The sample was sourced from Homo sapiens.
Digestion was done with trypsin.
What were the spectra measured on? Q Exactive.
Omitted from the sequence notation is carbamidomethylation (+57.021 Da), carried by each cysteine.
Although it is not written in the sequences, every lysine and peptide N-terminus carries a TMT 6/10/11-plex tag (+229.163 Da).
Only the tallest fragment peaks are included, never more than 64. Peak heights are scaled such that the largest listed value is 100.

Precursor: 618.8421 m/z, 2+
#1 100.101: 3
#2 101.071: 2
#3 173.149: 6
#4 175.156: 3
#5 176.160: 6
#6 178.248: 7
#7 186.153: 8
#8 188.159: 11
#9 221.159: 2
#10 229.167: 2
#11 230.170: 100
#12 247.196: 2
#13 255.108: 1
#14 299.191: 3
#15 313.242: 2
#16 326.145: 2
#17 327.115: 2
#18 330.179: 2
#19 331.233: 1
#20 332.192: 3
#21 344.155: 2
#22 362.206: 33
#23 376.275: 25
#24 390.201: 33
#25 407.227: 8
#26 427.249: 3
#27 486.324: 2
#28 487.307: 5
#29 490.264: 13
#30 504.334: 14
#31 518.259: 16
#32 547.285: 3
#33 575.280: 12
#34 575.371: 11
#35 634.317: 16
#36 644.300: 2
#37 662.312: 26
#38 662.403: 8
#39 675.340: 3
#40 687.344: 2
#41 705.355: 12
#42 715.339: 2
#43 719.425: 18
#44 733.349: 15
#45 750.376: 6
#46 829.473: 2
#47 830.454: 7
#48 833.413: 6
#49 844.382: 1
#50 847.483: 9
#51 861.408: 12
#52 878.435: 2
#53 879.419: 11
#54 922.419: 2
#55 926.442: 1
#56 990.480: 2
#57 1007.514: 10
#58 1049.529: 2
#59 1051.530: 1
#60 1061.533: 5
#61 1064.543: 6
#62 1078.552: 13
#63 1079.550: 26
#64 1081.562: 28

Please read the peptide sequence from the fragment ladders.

At charge 2+, a precursor m/z of 618.8421 gives a neutral mass of 1235.670 Da.

Starting from water plus a proton (19.018), the y series reads from the C-terminus:
y1 376.275: +357.257 = K(+229.16)
y2 504.334: +128.059 = Q
y3 575.371: +71.037 = A
y4 662.403: +87.032 = S
y5 719.425: +57.022 = G
y6 847.483: +128.058 = Q
Beyond the last y ion, up to the whole peptide (MH+): 389.19 = C(+57.02) with the terminal +229.16

b ladder as read from the N-terminus, with a proton (1.007) as the base:
b1 390.201: +389.194 = C(+57.02) with the terminal +229.16
b2 518.259: +128.058 = Q
b3 575.280: +57.021 = G
b4 662.312: +87.032 = S
b5 733.349: +71.037 = A
b6 861.408: +128.059 = Q
Spacing between the final b ion and MH+ minus water: 357.26 = K(+229.16)

CQGSAQK is the matched peptide, and its calculated mass is 1235.670 Da.

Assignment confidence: very strong, 99%
Annotation:
376.275: y1
504.334: y2
575.371: y3
662.403: y4
719.425: y5
847.483: y6
390.201: b1
518.259: b2
575.280: b3
662.312: b4
733.349: b5
861.408: b6
486.324: y2-H2O
487.307: y2-NH3
829.473: y6-H2O
830.454: y6-NH3
644.300: b4-H2O
715.339: b5-H2O
844.382: b6-NH3
362.206: a1
490.264: a2
547.285: a3
634.317: a4
705.355: a5
833.413: a6
344.155: int QGSA
101.071: Q immonium
230.170: tag ion